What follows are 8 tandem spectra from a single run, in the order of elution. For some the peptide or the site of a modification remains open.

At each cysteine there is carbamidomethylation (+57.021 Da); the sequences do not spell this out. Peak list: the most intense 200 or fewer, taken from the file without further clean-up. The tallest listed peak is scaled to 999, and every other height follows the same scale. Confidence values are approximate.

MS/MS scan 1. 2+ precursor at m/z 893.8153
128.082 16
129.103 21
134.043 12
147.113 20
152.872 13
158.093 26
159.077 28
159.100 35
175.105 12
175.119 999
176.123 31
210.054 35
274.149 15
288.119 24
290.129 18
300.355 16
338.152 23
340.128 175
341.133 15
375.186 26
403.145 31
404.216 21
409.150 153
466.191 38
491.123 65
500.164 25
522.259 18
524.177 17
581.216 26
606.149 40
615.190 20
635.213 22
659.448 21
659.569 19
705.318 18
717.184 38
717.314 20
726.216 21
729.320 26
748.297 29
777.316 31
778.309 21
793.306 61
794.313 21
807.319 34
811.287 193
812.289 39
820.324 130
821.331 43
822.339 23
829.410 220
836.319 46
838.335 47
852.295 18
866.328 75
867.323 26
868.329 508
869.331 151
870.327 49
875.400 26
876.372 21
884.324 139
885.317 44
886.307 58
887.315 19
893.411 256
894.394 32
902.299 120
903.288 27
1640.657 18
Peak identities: -
Proposed sequence: unassigned
Measured neutral mass: 1785.616 Da

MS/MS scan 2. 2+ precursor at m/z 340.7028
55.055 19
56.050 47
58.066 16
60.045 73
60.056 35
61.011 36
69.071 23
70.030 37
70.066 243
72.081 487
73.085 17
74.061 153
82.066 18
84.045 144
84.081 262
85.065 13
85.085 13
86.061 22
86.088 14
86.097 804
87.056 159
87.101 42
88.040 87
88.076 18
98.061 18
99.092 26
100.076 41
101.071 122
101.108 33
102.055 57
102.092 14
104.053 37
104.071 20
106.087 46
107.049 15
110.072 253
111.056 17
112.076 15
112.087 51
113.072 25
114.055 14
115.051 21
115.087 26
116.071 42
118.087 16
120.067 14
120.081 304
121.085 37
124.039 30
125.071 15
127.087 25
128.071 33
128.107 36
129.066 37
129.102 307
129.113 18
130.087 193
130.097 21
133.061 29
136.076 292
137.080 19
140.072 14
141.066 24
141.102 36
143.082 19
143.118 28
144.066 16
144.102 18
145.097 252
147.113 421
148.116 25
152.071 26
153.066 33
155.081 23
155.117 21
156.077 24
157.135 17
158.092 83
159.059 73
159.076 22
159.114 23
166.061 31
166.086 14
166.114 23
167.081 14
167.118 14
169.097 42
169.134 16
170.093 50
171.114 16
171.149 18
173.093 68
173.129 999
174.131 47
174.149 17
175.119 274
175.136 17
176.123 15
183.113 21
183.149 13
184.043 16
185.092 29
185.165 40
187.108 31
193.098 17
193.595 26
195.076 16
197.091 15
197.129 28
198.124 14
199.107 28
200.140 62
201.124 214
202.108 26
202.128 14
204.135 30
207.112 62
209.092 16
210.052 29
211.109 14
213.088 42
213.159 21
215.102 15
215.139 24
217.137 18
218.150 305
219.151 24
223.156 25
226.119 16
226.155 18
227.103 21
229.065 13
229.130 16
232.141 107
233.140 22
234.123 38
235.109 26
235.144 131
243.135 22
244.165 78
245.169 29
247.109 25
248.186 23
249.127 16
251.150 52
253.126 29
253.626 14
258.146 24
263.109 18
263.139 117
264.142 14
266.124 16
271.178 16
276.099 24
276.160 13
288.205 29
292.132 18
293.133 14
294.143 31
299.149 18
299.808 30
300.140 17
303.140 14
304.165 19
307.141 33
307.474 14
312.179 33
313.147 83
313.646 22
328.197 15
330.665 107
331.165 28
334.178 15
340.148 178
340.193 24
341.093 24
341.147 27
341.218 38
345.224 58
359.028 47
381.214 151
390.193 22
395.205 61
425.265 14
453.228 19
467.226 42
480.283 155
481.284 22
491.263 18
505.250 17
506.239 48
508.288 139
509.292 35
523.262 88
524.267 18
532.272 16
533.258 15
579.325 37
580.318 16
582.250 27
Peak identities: -
Proposed sequence: no reliable match
Measured neutral mass: 679.391 Da

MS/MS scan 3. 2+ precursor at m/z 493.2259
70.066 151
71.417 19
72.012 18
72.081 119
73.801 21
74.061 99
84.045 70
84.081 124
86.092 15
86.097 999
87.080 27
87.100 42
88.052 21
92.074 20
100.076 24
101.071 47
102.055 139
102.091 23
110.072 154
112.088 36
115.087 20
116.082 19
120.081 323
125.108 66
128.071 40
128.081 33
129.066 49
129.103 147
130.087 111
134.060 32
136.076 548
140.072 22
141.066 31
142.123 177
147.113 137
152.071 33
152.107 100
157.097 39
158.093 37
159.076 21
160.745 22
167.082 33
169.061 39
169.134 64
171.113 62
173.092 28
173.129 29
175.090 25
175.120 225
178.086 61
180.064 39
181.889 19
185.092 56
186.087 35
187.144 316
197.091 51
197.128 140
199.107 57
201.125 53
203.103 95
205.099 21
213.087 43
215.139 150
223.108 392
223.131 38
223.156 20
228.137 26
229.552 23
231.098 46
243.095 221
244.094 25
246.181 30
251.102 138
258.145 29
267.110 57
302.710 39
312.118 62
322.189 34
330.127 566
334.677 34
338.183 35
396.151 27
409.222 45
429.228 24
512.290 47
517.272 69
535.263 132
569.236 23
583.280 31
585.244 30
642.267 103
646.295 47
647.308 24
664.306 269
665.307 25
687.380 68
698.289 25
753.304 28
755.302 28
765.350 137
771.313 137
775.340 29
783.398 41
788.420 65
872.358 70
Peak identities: -
Proposed sequence: none found
Measured neutral mass: 984.437 Da

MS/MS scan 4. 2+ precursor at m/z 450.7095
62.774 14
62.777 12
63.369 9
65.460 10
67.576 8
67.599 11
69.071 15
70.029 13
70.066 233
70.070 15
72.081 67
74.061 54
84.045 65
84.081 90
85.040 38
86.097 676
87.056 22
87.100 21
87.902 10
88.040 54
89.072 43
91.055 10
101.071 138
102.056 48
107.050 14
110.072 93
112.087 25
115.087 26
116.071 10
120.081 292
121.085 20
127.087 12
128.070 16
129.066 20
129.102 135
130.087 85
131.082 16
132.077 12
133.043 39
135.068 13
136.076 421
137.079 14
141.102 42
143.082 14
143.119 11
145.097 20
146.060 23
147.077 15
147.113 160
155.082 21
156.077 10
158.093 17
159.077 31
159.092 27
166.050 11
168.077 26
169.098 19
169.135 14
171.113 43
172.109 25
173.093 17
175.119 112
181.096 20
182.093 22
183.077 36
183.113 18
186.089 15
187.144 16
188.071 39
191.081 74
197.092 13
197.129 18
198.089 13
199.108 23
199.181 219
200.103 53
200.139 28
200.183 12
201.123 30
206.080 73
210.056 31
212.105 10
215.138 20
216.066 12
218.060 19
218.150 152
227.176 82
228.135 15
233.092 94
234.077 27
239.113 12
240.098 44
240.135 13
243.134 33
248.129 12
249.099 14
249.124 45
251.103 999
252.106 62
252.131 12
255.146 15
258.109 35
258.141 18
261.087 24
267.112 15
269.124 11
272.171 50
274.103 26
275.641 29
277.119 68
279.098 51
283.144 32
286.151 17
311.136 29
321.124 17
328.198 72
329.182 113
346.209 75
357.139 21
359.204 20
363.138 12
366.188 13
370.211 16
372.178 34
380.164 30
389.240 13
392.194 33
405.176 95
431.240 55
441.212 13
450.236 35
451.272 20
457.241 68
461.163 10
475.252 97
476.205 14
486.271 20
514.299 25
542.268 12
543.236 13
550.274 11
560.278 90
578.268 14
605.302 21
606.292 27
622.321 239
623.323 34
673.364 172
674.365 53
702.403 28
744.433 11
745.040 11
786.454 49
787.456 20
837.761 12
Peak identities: 251.103 [a2]; 136.076 [Y immonium]; 120.081 [F immonium]; 622.321 [y5]; 147.113 [y1]; 218.150 [y2]; 101.071 [Q immonium]; 129.102 [y1-H2O]; 329.182 [y3-NH3]; 475.252 [y4]; 405.176 [int(FEQ)]; 84.081 [K-NH3 immonium]; 130.087 [y1-NH3]; 346.209 [y3]; 328.198 [y3-H2O]; 457.241 [y4-H2O]; 84.045 [E-H2O immonium]; 252.106 [a2 iso1]; 88.040 [a1]; 279.098 [b2]; 102.056 [E immonium]; 623.323 [y5 iso1]; 201.123 [y2-NH3]; 200.139 [y2-H2O]; 261.087 [b2-H2O]; 121.085 [F immonium iso1]; 137.079 [Y immonium iso1]
Proposed sequence: DYFEQAK
Probability correct: 0.90
Measured neutral mass: 899.404 Da

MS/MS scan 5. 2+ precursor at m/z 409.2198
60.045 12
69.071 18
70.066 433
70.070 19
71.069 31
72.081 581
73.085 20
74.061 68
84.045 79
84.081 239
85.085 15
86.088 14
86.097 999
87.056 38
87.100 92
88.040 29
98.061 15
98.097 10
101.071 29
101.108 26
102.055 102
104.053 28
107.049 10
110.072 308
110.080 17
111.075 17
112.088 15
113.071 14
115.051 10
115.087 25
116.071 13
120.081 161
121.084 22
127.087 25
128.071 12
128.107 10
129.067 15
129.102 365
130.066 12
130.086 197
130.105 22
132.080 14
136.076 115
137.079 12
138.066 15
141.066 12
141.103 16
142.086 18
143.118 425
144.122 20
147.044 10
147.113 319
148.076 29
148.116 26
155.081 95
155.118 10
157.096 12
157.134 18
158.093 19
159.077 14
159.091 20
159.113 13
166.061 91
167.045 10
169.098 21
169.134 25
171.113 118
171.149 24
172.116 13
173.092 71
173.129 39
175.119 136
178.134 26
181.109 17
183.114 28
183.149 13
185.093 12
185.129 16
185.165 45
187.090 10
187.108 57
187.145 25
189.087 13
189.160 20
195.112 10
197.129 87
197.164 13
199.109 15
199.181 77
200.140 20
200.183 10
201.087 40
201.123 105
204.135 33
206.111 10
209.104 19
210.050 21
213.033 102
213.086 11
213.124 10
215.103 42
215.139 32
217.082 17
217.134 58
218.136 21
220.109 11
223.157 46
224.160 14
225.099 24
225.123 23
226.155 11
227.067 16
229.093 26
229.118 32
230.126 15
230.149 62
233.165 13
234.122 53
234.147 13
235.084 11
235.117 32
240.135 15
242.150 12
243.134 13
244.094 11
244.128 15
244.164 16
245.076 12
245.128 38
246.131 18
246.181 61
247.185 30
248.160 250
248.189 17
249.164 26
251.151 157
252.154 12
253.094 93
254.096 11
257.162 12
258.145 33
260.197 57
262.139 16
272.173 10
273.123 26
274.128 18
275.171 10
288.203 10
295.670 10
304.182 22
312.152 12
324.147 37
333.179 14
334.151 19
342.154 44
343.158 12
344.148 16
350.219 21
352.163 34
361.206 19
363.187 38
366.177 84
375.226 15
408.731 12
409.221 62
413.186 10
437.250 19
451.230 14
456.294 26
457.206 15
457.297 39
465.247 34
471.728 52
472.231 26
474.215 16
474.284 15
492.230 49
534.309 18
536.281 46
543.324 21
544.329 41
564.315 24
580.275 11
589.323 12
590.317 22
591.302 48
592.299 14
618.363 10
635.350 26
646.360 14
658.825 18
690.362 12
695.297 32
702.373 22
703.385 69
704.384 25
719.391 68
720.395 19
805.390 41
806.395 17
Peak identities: -
Proposed sequence: unknown
Measured neutral mass: 816.425 Da

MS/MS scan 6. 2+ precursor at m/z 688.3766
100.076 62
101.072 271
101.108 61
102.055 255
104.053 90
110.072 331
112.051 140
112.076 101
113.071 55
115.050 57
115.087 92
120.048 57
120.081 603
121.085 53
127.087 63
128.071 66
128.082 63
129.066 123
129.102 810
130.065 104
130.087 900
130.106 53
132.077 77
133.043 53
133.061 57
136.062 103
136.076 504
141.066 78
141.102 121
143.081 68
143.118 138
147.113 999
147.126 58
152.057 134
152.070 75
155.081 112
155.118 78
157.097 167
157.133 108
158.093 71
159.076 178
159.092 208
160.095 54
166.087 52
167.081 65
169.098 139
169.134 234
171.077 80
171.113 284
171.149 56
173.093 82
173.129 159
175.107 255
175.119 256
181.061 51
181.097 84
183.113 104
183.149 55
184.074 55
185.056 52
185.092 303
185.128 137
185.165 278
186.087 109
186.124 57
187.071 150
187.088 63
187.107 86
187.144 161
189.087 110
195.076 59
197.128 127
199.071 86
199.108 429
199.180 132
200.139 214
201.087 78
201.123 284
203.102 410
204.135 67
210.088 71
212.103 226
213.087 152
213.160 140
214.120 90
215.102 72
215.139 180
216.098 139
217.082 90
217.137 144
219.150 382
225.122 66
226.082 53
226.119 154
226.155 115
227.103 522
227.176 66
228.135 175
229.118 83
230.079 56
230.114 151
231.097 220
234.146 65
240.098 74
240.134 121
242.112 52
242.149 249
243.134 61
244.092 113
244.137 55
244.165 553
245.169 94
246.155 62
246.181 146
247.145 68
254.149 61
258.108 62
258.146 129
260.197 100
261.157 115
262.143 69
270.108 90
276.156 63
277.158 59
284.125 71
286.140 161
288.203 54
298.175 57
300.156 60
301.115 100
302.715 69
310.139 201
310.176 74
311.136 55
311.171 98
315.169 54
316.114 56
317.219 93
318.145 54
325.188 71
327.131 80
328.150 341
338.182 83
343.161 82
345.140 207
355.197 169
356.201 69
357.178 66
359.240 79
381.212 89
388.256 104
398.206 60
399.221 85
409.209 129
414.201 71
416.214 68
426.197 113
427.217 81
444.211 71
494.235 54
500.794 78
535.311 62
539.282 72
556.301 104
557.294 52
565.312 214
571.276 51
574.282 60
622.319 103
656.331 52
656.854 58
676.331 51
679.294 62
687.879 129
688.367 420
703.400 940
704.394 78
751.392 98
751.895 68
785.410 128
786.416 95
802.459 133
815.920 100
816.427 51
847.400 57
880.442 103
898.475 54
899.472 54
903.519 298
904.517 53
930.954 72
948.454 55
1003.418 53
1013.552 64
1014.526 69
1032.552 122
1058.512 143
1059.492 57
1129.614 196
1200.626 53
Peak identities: 147.113 [y1]; 703.400 [y7]; 130.087 [y1-NH3]; 129.102 [y1-H2O]; 120.081 [F immonium]; 219.150 [a2]; 328.150 [int(PET)]; 903.519 [y9]; 102.055 [E immonium]; 565.312 [y11^2+]; 310.139 [int(PET-H2O)]; 1129.614 [y11]; 355.197 [int(VPAS)]; 802.459 [y8]; 1032.552 [y10]; 556.301 [y11-H2O^2+]; 260.197 [y2]; 343.161 [int(PASS)]; 427.217 [int(VPET)]; 444.211 [int(PASST)]; 356.201 [int(VPAS) iso1]; 247.145 [b2]; 535.311 [y5]; 101.108 [K immonium]; 574.282 [b5]; 298.175 [int(TVP)]; 121.085 [F immonium iso1]; 130.106 [y1-H2O iso1]; 904.517 [y9 iso1]; 557.294 [int(PASSTL)]
Proposed sequence: FVPETVPASSTLK
Probability correct: 0.90
Measured neutral mass: 1374.739 Da

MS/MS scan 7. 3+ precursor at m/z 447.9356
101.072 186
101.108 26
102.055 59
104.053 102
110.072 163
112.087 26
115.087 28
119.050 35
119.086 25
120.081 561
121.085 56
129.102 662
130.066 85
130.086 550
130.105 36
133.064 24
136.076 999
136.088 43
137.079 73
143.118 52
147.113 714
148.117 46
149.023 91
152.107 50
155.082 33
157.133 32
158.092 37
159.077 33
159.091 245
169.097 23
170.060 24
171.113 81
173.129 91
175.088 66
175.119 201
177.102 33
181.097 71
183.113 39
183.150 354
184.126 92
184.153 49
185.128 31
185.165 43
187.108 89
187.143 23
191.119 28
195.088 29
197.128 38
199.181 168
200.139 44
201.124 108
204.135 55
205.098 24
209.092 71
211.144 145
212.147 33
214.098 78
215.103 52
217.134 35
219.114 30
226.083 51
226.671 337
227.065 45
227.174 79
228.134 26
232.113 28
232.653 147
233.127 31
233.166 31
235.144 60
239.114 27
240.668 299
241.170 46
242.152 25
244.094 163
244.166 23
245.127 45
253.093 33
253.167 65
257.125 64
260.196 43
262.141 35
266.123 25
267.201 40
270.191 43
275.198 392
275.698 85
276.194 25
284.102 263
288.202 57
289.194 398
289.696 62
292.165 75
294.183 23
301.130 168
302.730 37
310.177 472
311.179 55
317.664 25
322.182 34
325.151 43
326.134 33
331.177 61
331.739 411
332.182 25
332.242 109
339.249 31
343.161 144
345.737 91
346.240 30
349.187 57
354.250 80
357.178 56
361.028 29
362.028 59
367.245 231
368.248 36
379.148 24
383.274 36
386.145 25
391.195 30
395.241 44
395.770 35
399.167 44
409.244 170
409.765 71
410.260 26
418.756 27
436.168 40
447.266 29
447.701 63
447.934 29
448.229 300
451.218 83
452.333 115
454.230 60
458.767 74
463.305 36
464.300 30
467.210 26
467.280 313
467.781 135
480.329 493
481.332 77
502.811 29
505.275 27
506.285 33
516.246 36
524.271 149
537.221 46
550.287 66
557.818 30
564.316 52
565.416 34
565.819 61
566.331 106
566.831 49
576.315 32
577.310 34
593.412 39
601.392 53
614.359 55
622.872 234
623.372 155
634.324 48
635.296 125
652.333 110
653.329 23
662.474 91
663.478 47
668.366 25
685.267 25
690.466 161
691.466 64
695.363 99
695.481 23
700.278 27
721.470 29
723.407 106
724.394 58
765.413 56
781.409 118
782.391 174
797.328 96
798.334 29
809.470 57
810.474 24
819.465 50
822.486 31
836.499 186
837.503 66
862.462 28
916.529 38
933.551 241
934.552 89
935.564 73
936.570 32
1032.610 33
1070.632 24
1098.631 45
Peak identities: -
Proposed sequence: no confident match
Measured neutral mass: 1340.785 Da

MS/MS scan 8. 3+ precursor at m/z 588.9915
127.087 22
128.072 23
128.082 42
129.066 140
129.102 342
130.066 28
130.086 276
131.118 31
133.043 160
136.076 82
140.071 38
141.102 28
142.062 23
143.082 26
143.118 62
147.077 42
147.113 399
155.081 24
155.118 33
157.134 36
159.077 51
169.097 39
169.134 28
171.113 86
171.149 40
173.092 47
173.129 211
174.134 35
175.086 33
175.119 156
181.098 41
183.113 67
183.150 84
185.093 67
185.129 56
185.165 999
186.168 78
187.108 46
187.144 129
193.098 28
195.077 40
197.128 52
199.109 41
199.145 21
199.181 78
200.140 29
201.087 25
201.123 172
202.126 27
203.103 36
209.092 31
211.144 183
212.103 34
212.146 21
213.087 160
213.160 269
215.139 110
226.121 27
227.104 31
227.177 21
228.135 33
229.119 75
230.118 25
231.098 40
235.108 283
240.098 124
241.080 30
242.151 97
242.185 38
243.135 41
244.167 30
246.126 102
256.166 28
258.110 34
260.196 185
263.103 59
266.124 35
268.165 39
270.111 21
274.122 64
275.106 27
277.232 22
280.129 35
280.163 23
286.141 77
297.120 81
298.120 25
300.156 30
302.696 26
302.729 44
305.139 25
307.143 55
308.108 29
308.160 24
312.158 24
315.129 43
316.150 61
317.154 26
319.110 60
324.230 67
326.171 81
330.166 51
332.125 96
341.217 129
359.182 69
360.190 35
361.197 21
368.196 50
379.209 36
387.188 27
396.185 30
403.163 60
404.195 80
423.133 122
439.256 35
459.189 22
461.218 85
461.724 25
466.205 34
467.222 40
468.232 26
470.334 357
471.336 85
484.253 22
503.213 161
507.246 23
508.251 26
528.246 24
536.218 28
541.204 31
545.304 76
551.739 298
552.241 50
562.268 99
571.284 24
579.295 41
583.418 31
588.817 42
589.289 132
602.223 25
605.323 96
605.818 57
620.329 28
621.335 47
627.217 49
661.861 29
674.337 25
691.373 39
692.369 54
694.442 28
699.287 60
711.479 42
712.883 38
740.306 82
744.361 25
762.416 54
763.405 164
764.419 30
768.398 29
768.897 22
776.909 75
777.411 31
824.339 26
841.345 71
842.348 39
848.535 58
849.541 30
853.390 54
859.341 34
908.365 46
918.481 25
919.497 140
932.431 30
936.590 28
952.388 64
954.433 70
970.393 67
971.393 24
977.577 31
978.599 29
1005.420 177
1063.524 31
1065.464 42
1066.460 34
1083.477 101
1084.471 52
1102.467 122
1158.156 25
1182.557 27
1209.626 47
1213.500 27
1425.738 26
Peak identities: -
Proposed sequence: unidentified
Measured neutral mass: 1763.953 Da

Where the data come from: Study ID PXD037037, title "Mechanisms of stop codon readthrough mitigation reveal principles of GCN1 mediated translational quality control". Species in the dataset: Caenorhabditis elegans and Homo sapiens. Digestion: trypsin. Recorded with HCD fragmentation (instrument: Q Exactive HF).